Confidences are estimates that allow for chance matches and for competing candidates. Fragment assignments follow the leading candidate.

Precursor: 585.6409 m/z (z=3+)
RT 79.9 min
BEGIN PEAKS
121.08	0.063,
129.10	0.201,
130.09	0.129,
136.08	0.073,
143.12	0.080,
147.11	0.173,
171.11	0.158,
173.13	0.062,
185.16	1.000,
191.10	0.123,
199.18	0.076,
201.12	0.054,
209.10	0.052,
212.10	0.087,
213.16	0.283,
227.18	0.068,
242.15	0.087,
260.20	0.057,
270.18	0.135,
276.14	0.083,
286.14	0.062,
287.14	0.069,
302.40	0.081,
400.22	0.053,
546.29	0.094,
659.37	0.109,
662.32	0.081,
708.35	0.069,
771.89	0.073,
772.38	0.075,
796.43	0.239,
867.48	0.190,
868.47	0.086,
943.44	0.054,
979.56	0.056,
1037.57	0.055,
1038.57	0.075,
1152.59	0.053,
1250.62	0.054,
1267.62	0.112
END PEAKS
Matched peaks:
m/z 147.11: y1
m/z 260.20: y2
m/z 771.89: y14(2+)
m/z 213.16: b2
m/z 270.18: b3
m/z 129.10: y1-18
m/z 130.09: y1-17
m/z 185.16: a2
m/z 143.12: int(IG-28)
m/z 171.11: int(IG)
m/z 242.15: int(IGA)
m/z 286.14: int(GEV)
m/z 136.08: imm(Y)
m/z 772.38: y14(2+) M+1
ID: VIGAGEFGEVYK(cam)GMLK
Match confidence: 30%
Next best: VIGAGEFGEVYKGM(cam)LK (5%)
Observed mass: 1753.901 Da

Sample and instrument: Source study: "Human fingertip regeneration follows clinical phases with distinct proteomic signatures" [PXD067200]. The sample was sourced from Homo sapiens. Conditions of this sample: material: wound fluid; clinical group: fingertip amputation wound; treatment: silicone finger cap. Proteolytic enzyme: trypsin. The spectra were recorded on Q Exactive HF.